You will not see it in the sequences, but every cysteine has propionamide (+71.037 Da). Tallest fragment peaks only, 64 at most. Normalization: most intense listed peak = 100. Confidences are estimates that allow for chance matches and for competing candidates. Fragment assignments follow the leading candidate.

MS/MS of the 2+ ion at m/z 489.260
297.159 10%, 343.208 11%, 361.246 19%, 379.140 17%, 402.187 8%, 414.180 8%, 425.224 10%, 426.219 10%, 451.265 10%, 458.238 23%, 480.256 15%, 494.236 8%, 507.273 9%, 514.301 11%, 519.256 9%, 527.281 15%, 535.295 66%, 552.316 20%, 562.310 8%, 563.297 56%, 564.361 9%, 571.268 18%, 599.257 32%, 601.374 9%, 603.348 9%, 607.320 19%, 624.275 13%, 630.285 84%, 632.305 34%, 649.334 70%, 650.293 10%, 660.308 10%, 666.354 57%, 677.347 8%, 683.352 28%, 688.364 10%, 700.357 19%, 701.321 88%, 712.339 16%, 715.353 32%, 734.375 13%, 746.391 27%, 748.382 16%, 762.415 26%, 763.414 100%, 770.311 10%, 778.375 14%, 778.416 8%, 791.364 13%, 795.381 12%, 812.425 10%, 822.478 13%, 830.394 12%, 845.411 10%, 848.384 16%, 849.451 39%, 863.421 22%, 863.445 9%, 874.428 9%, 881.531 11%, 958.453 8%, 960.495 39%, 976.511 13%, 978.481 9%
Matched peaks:
649.334,y5+
535.295,y4+
849.451,y7+
632.305,y5-NH3+
599.257,b5-H2O+
762.415,y6+
361.246,y3+
712.339,b6-H2O+
480.256,p-H2O++
425.224,y7++
Ranking: {"QSLNCLTK": "very high"}
Mods: only the fixed ones
Monoisotopic mass: 976.5012 Da
Matched intensity: 24%
Backbone bonds with an ion: 5 of 7
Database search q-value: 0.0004
Source protein: Glutathione S-transferase LANCL1 (LANCL1, O43813)
Protein's organism: Homo sapiens
Measured neutral mass: 976.505 Da

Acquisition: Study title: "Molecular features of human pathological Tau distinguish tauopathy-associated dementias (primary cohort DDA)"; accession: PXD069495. The sample was obtained from Homo sapiens. Recorded for this sample: material: cerebral cortex; clinical group: chronic traumatic encephalopathy; extract: sarkosyl-insoluble fraction. Proteolytic enzyme: trypsin. For these measurements the instrument was timsTOF Pro.